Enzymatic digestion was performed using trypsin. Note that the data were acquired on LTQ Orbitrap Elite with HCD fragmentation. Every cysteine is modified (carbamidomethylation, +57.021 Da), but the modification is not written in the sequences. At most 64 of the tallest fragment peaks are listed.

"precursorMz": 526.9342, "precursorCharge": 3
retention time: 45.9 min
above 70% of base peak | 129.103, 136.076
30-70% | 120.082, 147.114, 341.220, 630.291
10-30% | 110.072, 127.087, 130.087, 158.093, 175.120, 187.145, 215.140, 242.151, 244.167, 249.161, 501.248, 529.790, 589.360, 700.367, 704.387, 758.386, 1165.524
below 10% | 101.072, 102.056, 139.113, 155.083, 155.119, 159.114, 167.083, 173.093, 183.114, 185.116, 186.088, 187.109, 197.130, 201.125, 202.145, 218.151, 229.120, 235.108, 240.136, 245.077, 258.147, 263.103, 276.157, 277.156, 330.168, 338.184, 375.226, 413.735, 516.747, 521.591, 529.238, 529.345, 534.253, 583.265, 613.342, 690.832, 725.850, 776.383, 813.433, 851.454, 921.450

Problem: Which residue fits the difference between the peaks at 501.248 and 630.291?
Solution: The two peaks differ by 129.043; this matches glutamate (E), residue mass 129.043.

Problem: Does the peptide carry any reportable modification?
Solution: No modifications to list.

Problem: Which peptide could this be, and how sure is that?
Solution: KATIDEYKEYYR (prob. 0.99)

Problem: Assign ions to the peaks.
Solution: y1 = 175.120 | y2 = 338.184 | y3 = 501.248 | y4 = 630.291 | y5 = 758.386 | y6 = 921.450 | y8 = 1165.524 | y8++ = 583.265 | y11++ = 725.850 | y1-NH3 = 158.093 | y7-H2O++ = 516.747 | b2-NH3 = 183.114 | TID internal = 330.168 | imm E = 102.056 | imm Y = 136.076

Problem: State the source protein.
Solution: Glucose-signaling factor 2 (CAALFM_C100210CA, A0A1D8PC56), residues 242 to 253.

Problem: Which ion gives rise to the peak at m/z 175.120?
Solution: The annotation at m/z 175.120 is y1, which stands for the last residue (R), charge 1+.